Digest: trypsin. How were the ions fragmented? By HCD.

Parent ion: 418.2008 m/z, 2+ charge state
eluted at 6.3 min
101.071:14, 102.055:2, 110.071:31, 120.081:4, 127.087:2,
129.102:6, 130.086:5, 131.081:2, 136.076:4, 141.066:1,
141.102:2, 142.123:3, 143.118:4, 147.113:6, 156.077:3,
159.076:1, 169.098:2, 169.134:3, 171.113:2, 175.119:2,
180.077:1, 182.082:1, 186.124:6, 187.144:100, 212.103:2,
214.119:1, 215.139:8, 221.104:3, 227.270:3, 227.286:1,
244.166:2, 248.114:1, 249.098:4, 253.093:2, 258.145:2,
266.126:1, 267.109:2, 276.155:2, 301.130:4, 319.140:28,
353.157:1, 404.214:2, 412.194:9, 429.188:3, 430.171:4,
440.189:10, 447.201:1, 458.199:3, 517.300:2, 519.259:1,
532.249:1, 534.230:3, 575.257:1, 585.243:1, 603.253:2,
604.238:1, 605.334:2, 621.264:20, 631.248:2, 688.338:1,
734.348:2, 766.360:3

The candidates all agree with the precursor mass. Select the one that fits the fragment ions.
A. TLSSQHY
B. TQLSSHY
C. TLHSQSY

(A)
Matches among the b and y ions: 7 for A, 3 for B and 4 for C.

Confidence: confident
Peaks accounted for:
187.144	a2
110.071	H immonium
319.140	y2
621.264	y5
101.071	Q immonium
440.189	int(SSQH)
215.139	b2
301.130	y2-18
136.076	Y immonium
430.171	y3-17
534.230	y4
429.188	y3-18
734.348	y6
603.253	y5-18
353.157	int(SQH)
447.201	y3
266.126	int(QH)
604.238	y5-17
182.082	y1